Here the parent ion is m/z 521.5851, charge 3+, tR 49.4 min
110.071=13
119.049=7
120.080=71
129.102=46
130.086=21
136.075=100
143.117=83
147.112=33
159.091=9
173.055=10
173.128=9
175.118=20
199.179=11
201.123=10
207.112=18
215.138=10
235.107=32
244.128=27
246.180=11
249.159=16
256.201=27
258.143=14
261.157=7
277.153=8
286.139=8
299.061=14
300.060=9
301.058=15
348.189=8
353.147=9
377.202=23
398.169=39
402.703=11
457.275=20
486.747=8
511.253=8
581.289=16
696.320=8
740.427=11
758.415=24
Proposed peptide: YAYIIENDGFTEK, 99%
Mods: none
Elemental formula: C72H103N15O24
Error: +2.2 ppm
Explained intensity: 56%
Cleavages seen: 7 of 12
Protein match: Iron starvation induced protein (ISIP2A, B7FYL2)
Organism: Phaeodactylum tricornutum
Order not shown by the fragments: Y1-A2, I5-N7, G9-F10, T11-E12
Fragment ions:
110.071=13 unassigned
119.049=7 unassigned
120.080=71 immonium F
129.102=46 y1-H2O
130.086=21 y1-NH3
136.075=100 immonium Y
143.117=83 unassigned
147.112=33 y1
159.091=9 unassigned
173.055=10 DG internal
173.128=9 unassigned
175.118=20 unassigned
199.179=11 unassigned
201.123=10 unassigned
207.112=18 a2
215.138=10 unassigned
235.107=32 b2
244.128=27 unassigned
246.180=11 unassigned
249.159=16 YI-CO internal
256.201=27 unassigned
258.143=14 y2-H2O
261.157=7 unassigned
277.153=8 YI internal
286.139=8 unassigned
299.061=14 unassigned
300.060=9 unassigned
301.058=15 unassigned
348.189=8 AYI internal
353.147=9 unassigned
377.202=23 y3
398.169=39 b3
402.703=11 unassigned
457.275=20 unassigned
486.747=8 unassigned
511.253=8 b4
581.289=16 y5
696.320=8 y6
740.427=11 unassigned
758.415=24 unassigned

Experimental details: organism=Phaeodactylum tricornutum. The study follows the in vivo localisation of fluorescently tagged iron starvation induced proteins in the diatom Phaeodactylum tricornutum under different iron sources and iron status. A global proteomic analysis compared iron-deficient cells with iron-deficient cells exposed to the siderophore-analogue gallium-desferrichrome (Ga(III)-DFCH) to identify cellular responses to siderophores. Conditions of this sample: material: cells. Proteins were proteolysed with trypsin. Acquired on Q Exactive Plus.